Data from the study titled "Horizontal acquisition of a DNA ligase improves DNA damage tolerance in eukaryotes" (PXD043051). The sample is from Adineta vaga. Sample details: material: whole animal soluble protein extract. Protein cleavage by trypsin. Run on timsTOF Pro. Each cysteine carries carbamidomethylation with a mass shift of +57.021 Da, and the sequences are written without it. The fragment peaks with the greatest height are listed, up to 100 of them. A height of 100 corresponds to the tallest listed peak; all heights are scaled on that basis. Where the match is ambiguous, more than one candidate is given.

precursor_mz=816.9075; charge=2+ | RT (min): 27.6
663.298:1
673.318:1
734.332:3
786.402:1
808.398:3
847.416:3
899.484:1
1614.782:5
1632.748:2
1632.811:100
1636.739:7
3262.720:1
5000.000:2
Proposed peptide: KQESEAILAETEER (90%)
Chemical formula: C67H113N19O28
Mass error: +0.1 ppm
Matched intensity: 87%
Backbone bonds with an ion: 4 of 13
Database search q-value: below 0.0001
Order not shown by the fragments: K1-A6, E10-R14
Peak annotations: y5 663.298 | b6 673.318 | y6 734.332 | b7 786.402 | precursor-NH3(2+) 808.398 | y7 847.416 | b8 899.484 | precursor 1632.811